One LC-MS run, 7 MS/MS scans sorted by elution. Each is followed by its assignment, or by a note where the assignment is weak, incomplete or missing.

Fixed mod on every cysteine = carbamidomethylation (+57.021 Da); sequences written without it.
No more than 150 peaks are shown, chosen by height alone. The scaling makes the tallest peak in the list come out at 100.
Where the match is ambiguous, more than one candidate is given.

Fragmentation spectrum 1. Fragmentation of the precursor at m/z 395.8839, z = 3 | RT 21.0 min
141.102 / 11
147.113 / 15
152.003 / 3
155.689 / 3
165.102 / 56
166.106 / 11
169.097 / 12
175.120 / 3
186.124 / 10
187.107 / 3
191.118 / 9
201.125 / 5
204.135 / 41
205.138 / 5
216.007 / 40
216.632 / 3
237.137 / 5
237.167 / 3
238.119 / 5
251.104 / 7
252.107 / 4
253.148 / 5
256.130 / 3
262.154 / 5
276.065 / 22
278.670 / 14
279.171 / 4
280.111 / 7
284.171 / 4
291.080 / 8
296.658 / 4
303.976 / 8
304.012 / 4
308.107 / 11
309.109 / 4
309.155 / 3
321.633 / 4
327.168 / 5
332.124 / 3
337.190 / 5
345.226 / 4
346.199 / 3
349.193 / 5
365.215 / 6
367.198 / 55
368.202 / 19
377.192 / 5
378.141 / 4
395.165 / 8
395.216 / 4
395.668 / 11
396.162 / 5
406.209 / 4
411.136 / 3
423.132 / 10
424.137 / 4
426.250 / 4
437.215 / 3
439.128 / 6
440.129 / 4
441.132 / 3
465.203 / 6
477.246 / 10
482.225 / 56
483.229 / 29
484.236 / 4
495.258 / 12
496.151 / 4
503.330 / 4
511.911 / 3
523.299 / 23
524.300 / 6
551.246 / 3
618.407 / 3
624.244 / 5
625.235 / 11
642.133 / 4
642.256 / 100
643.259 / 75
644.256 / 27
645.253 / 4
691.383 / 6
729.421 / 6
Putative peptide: PAPASAPAPAAHK - high
Monoisotopic mass: 1184.6302 Da; Precursor neutral mass: 1184.630 Da
Matched peaks: y1 (147.113); y2 (284.171); y4 (426.250); y5 (523.299); y5(2+) (262.154); y7 (691.383); y7(2+) (346.199); b2 (169.097); b4 (337.190); b6 (495.258); b5-H2O (406.209); b6-H2O (477.246); a2 (141.102); y5 iso1 (524.300)

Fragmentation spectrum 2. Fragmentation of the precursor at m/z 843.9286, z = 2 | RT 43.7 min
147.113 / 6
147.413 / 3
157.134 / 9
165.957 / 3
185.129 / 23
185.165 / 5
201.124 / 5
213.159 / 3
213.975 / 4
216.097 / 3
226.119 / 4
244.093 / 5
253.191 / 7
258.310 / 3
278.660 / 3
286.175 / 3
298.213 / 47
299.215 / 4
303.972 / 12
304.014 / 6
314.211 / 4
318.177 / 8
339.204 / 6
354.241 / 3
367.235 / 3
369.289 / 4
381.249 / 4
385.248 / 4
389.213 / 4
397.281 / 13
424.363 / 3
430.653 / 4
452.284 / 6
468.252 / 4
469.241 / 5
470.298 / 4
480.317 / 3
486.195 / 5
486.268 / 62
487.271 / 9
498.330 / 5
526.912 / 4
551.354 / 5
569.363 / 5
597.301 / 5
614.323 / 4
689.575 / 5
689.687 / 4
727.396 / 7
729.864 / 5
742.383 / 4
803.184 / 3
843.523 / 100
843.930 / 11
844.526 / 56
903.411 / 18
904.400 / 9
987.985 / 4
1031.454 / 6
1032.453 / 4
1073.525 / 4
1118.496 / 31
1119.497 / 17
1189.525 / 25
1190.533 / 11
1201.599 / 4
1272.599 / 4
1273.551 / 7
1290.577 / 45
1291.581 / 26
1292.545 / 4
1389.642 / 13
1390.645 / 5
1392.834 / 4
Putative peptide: ALLVTASQCQ[Deamidated]QPAGNK - medium; or ALLVTASQ[Deamidated]CQQPAGNK - very low
Precursor neutral mass: 1685.843 Da
Matched peaks (top candidate): y1 (147.113); y3 (318.177); y4 (389.213); y5 (486.268); y6 (614.323); y8 (903.411); y9 (1031.454); y10 (1118.496); y11 (1189.525); y12 (1290.577); y13 (1389.642); b2 (185.129); b3 (298.213); b4 (397.281); b5 (498.330); b6 (569.363); b10 (1073.525); b11 (1201.599); y5-NH3 (469.241); y6-NH3 (597.301); y12-NH3 (1273.551); b5-H2O (480.317); b6-H2O (551.354); a2 (157.134); parent(2+) (843.930); internal LV-CO (185.165); internal VT (201.124); internal LV (213.159); internal SQ (216.097); internal QP (226.119); internal LVTA (385.248); b3 iso1 (299.215); y5 iso1 (487.271); y9 iso1 (1032.453); y10 iso1 (1119.497); y11 iso1 (1190.533); y12 iso1 (1291.581); y13 iso1 (1390.645)

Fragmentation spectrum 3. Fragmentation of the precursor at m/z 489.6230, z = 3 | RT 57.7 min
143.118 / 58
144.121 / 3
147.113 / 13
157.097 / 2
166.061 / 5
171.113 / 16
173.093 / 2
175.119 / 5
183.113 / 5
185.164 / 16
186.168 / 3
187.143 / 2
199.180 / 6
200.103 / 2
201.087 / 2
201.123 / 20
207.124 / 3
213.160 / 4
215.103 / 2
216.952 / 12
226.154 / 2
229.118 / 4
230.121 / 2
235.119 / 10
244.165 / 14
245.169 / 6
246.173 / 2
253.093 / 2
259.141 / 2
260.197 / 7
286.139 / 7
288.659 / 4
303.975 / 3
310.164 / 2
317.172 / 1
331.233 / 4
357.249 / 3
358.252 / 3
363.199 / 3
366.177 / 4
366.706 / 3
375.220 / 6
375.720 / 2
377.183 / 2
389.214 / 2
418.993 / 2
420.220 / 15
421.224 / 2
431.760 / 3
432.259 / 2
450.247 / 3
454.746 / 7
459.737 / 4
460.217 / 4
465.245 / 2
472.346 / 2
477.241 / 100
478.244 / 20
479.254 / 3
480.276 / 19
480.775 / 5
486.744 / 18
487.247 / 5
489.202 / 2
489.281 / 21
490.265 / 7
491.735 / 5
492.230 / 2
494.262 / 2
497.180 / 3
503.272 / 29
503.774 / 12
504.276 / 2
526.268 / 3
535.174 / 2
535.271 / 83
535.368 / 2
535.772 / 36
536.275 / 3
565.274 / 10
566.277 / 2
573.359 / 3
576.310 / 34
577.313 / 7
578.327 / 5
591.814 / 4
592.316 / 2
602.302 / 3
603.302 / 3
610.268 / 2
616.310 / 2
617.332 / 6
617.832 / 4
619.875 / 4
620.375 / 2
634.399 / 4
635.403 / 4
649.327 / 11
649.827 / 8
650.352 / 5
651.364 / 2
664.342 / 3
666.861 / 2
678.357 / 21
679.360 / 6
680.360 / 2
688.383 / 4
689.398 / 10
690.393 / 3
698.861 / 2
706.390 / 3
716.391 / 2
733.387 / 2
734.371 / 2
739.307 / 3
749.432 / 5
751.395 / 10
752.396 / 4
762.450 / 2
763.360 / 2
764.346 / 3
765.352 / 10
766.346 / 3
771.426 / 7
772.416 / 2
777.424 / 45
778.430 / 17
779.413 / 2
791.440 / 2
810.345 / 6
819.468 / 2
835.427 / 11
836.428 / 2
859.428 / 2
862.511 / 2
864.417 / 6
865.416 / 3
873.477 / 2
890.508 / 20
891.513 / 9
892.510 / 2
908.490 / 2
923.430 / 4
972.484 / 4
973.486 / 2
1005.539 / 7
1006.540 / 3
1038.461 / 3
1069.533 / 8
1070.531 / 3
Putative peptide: AKIHDIVLVGGSTR picked at isotope +1 - medium
Precursor neutral mass: 1465.847 Da (M+1 peak)
Matched peaks: y1 (175.119); y3 (363.199); y4 (420.220); y5 (477.241); y6 (576.310); y6(2+) (288.659); y7 (689.398); y2-NH3 (259.141); y5-NH3 (460.217); b2-NH3 (183.113); internal IHD (366.177); internal HDIV (465.245); y4 iso1 (421.224); y5 iso1 (478.244); y6 iso1 (577.313)

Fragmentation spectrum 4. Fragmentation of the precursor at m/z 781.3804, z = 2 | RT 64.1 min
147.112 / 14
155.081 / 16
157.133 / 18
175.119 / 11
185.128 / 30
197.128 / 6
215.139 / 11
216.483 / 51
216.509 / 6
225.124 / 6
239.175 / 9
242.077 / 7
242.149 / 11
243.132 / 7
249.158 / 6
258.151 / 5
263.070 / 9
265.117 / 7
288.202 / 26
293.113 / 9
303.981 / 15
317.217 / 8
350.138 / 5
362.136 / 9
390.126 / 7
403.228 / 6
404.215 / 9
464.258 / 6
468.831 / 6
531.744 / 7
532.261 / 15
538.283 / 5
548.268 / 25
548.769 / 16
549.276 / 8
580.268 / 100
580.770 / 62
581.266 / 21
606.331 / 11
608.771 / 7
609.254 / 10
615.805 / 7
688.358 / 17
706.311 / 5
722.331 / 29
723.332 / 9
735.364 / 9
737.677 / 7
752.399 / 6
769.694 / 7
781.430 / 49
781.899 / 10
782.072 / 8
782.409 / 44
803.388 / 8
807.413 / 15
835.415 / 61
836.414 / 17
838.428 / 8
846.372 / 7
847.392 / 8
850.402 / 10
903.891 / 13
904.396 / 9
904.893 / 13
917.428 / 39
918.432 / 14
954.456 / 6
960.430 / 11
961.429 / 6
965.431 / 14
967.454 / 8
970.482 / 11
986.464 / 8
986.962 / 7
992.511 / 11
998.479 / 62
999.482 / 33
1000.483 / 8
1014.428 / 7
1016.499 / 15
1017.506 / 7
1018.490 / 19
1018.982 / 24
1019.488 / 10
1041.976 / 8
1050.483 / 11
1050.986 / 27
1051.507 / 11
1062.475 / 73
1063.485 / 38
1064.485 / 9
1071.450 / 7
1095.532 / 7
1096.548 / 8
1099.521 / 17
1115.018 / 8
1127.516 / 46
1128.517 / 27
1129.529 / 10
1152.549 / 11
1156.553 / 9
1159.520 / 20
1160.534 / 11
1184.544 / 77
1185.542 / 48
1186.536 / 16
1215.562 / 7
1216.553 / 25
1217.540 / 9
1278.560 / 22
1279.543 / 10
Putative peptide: ALVDM[Oxidation]VNDGVEDLR - high
Monoisotopic mass: 1560.7454 Da; Precursor neutral mass: 1560.746 Da
Matched peaks: y1 (175.119); y2 (288.202); y3 (403.228); y6 (688.358); y7 (803.388); y8 (917.428); y9 (1016.499); y11 (1278.560); b2 (185.128); b11 (1159.520); y9-H2O (998.479); b11-CH4SO (1095.532); a2 (157.133); internal VDM[Oxidation] (362.136); y8 iso1 (918.432); y9-H2O iso1 (999.482); y9-H2O iso2 (1000.483); y9 iso1 (1017.506)

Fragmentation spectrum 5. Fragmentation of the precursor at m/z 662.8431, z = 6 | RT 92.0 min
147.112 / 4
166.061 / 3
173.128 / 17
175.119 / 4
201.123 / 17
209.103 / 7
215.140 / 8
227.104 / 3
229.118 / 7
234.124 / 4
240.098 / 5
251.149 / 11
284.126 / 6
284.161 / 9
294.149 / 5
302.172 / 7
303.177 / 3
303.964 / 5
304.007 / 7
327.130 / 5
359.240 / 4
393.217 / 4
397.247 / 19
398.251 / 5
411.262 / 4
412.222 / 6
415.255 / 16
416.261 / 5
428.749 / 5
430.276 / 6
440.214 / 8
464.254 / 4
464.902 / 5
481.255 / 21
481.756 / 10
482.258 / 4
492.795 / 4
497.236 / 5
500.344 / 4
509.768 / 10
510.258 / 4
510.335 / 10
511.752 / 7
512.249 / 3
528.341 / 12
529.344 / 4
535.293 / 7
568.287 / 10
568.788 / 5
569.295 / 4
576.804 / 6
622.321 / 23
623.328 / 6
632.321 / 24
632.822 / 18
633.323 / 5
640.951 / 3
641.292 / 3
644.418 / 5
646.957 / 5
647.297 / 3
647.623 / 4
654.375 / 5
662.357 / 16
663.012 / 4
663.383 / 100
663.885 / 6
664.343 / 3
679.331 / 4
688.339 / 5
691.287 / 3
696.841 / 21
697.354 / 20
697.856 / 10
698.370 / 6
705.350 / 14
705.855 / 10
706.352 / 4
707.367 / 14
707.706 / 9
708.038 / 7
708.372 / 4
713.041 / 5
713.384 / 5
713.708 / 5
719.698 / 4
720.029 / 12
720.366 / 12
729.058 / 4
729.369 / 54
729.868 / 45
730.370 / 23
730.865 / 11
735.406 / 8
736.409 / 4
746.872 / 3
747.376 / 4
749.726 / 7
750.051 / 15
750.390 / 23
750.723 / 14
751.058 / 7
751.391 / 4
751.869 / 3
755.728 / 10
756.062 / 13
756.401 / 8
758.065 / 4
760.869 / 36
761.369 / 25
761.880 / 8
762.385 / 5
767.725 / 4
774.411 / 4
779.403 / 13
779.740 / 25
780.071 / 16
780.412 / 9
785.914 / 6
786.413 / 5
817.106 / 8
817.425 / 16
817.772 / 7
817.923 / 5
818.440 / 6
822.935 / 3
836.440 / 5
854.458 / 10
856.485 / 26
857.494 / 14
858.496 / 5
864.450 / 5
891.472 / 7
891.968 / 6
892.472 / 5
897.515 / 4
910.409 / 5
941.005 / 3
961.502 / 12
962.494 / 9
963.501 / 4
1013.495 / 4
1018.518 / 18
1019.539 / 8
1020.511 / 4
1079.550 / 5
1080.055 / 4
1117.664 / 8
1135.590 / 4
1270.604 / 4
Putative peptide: IHEEEVRELQEQLAQQQVHVEM[Oxidation]DVAKPDLTAALR picked at isotope +3 - fairly high
Monoisotopic mass: 3968.0062 Da; Precursor neutral mass: 3971.015 Da (M+3 peak)
Matched peaks: y1 (175.119); y3 (359.240); y4 (430.276); y6 (644.418); y8 (856.485); y8(2+) (428.749); y9(2+) (492.795); y15(2+) (822.935); y16(2+) (891.472); y17(2+) (941.005); y19(3+) (713.041); y20(3+) (755.728); y21(3+) (779.403); y22(3+) (817.106); b2 (251.149); b8(2+) (511.752); b9 (1135.590); b9(2+) (568.287); b10(2+) (632.321); b11(2+) (696.841); b11(3+) (464.902); b12(2+) (760.869); b13(2+) (817.425); b11-NH3(2+) (688.339); b12-H2O(2+) (751.869); internal AKPD (412.222); internal PDLTAA (569.295); b8(2+) iso1 (512.249); b9(2+) iso1 (568.788); b10(2+) iso1 (632.822); b10(2+) iso2 (633.323); y20(3+) iso1 (756.062); y20(3+) iso2 (756.401); b12(2+) iso1 (761.369); y21(3+) iso1 (779.740); y21(3+) iso2 (780.071); y21(3+) iso3 (780.412); b13(2+) iso1 (817.923); y8 iso1 (857.494); y8 iso2 (858.496); y16(2+) iso1 (891.968); y16(2+) iso2 (892.472)

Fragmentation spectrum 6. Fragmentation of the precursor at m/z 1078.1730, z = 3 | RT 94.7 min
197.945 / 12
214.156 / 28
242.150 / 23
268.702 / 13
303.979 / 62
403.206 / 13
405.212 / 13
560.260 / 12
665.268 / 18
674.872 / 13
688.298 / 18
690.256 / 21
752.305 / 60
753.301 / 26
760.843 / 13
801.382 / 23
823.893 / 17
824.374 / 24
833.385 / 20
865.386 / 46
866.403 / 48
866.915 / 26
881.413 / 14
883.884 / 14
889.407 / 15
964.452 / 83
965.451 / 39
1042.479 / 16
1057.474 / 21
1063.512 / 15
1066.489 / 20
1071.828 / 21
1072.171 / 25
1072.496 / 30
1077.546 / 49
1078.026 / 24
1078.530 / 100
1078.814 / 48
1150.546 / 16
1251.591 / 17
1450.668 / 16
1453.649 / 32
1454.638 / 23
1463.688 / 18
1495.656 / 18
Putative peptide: QLYEEEIREMQSQISDTSVVLSM[Oxidation]DNNR picked at isotope +2 - fairly high
Monoisotopic mass: 3229.4867 Da; Precursor neutral mass: 3231.497 Da (M+2 peak)
Matched peaks: y3 (403.206); y5 (665.268); y6 (752.305); y7 (865.386); y8 (964.452); y9 (1063.512); y10 (1150.546); y11 (1251.591); y13 (1453.649); b2 (242.150); b3 (405.212); y6-CH4SO (688.298); y7-CH4SO (801.382); b13-H2O(2+) (823.893); b13-NH3(2+) (824.374); a2 (214.156); parent-NH3(3+) (1071.828); y6 iso1 (753.301); y8 iso1 (965.451); parent-NH3(3+) iso1 (1072.171); parent-NH3(3+) iso2 (1072.496)

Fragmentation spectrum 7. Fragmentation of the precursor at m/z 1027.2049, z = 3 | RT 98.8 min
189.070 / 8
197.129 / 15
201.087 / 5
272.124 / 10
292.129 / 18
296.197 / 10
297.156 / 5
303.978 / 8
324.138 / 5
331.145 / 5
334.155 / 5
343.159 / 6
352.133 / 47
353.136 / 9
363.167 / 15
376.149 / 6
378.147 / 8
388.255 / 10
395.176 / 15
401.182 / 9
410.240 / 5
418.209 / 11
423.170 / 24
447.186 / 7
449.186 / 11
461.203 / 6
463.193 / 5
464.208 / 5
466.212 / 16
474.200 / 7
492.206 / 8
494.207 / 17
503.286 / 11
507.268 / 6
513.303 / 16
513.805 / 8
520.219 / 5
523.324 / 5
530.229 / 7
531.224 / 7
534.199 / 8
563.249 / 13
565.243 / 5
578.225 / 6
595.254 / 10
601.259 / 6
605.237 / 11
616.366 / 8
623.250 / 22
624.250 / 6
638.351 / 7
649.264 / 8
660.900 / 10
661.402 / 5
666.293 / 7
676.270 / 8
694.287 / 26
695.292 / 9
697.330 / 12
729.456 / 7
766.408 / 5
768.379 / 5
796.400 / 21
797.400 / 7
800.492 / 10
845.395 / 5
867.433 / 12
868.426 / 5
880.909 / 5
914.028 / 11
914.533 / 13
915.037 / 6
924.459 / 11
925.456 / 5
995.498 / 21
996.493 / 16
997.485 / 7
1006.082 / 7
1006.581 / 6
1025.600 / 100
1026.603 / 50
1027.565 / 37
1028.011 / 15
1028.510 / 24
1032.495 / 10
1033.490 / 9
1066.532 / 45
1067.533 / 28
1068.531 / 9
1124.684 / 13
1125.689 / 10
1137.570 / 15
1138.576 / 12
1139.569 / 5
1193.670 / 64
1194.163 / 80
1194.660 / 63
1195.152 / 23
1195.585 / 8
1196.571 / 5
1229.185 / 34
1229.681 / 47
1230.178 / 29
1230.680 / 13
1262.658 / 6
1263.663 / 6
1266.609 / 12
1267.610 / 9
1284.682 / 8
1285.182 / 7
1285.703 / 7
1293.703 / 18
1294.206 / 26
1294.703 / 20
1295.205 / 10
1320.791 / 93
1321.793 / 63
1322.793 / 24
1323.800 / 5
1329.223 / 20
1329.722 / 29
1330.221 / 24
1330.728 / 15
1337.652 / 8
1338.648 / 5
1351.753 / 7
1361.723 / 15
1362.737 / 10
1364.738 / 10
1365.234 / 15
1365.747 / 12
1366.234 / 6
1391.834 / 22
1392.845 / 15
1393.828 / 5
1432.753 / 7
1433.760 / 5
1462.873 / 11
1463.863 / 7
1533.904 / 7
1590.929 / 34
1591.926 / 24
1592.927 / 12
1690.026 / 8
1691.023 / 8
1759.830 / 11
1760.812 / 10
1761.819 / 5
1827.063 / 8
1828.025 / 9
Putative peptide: MGYAAEAPYDAIHVGAAAPVVPQALIDQLK - high
Monoisotopic mass: 3078.5848 Da; Precursor neutral mass: 3078.593 Da
Matched peaks: y3 (388.255); y4 (503.286); y5 (616.366); y6 (729.456); y7 (800.492); y9 (1025.600); y9(2+) (513.303); y10 (1124.684); y12 (1320.791); y12(2+) (660.900); y13 (1391.834); y14 (1462.873); y15 (1533.904); y16 (1590.929); y18 (1827.063); y18(2+) (914.028); y20(2+) (1006.082); y23(2+) (1193.670); y24(2+) (1229.185); y25(2+) (1293.703); y26(2+) (1329.223); y27(2+) (1364.738); b2 (189.070); b3 (352.133); b4 (423.170); b5 (494.207); b6 (623.250); b7 (694.287); b18 (1759.830); y25-H2O(2+) (1284.682); b6-H2O (605.237); b7-H2O (676.270); b27-H2O(2+) (1337.652); a3 (324.138); a4 (395.176); a5 (466.212); a6 (595.254); a7 (666.293); internal PV (197.129); internal AE (201.087); internal AAE (272.124); internal GYA (292.129); internal PVV (296.197); internal PQA (297.156); internal GYAA (363.167); internal PYD (376.149); internal PQAL (410.240); internal APYD (447.186); internal EAPY (461.203); internal PQALI (523.324); internal PQALID (638.351); internal PYDAIH (697.330); b3 iso1 (353.136); y9(2+) iso1 (513.805); b6 iso1 (624.250); y12(2+) iso1 (661.402); b7 iso1 (695.292); y18(2+) iso1 (914.533); y18(2+) iso2 (915.037); y20(2+) iso1 (1006.581); y9 iso1 (1026.603); y10 iso1 (1125.689); y23(2+) iso1 (1194.163); y23(2+) iso2 (1194.660); y23(2+) iso3 (1195.152); y24(2+) iso1 (1229.681); y24(2+) iso2 (1230.178); y24(2+) iso3 (1230.680); y25-H2O(2+) iso1 (1285.182); y25(2+) iso1 (1294.206); y25(2+) iso2 (1294.703); y25(2+) iso3 (1295.205); y12 iso1 (1321.793); y12 iso2 (1322.793); y12 iso3 (1323.800); y26(2+) iso1 (1329.722); y26(2+) iso2 (1330.221); y26(2+) iso3 (1330.728); y27(2+) iso1 (1365.234); y27(2+) iso2 (1365.747); y13 iso1 (1392.845); y16 iso1 (1591.926); y16 iso2 (1592.927)

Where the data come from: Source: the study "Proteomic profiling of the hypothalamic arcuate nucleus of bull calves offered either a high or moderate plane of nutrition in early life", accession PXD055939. Sample origin: Bos taurus. Tissue homogenised with beads, protein extracted and digested with the PreOmics iST kit; peptides in 3% acetonitrile/0.1% formic acid analysed by label-free nanoLC-MS/MS on an M-Class UPLC coupled to a Q Exactive HF-X; MaxQuant/Andromeda search. Experimental condition: material: hypothalamic arcuate nucleus. Cleaved with trypsin. Frag. method: HCD.